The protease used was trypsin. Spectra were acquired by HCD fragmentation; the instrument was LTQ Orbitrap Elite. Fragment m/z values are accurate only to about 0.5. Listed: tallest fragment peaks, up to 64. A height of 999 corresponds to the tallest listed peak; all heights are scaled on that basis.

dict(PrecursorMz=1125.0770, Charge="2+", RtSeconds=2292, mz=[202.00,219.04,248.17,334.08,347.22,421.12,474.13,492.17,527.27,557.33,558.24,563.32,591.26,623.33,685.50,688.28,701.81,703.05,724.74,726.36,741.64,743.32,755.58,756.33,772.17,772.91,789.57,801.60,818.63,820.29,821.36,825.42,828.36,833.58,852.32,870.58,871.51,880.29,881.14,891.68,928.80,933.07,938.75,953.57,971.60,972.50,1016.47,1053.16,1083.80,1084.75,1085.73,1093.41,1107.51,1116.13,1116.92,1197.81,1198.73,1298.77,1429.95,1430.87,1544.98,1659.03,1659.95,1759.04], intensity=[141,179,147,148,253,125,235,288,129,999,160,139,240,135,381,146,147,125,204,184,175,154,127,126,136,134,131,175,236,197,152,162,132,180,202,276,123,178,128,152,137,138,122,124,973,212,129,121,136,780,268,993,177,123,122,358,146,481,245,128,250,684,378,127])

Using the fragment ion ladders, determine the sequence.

Precursor m/z = 1125.0770, charge = 2+, neutral mass = 2248.139 Da.

The y-ion series, read from the C-terminus, with a start of 19.018 (water plus a proton):
y2 248.17: +229.15 = a gap that may be D + N, or K/Q + T (this step gives no order)
y3 347.22: +99.05 = V
y5 557.33: +210.11 = a gap that may be L/I + P (this step gives no order)
y6 685.50: +128.17 = K/Q
y8 870.58: +185.08 = a gap that may be A + N, or G + K/Q (this step gives no order)
y9 971.60: +101.02 = T
y10 1084.75: +113.15 = L/I
y11 1197.81: +113.06 = L/I
y12 1298.77: +100.96 = T
y13 1429.95: +131.18 = M
y14 1544.98: +115.03 = D
y15 1659.03: +114.05 = N
Subtracting the last y ion from MH+: 590.12 = an open gap

From the N-terminus, the b series, with one proton (1.007) as its origin:
b2 219.04: +218.03 = a gap that may be A + F, or A + M(+15.99), or C + D, or M + S (this step gives no order)
b3 334.08: +115.04 = D
b4 421.12: +87.04 = S
b5 492.17: +71.05 = A
b6 591.26: +99.09 = V
b8 820.29: +229.03 = a gap that may be D + N, or K/Q + T (this step gives no order)

Result: (218.03 Da)DSAVNDMTLLT(185.08 Da)(K/Q)(210.11 Da)V(229.15 Da), incomplete where a mass is shown. Any L could be I.

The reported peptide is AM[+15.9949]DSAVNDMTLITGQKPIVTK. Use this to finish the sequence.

- AM[+15.9949]: calculated 218.073, observed 218.03
- GQ: calculated 185.080, observed 185.08
- PI: calculated 210.137, observed 210.11
- TK: calculated 229.143, observed 229.15
Total: 2248.144 Da calculated, 2248.139 Da from the precursor.

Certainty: 0.99
Peak identities: 248.17 -> y2, 347.22 -> y3, 557.33 -> y5, 685.50 -> y6, 870.58 -> y8, 971.60 -> y9, 1084.75 -> y10, 1197.81 -> y11, 1298.77 -> y12, 1429.95 -> y13, 1544.98 -> y14, 772.91 -> y14²⁺, 1659.03 -> y15, 219.04 -> b2, 334.08 -> b3, 421.12 -> b4, 492.17 -> b5, 591.26 -> b6, 820.29 -> b8, 953.57 -> y9-H2O, 474.13 -> b5-H2O, 688.28 -> b7-NH3, 563.32 -> a6, 1116.13 -> parent-H2O²⁺, 558.24 -> y5+i, 871.51 -> y8+i, 972.50 -> y9+i, 1085.73 -> y10+i, 1198.73 -> y11+i, 1430.87 -> y13+i, 1659.95 -> y15+i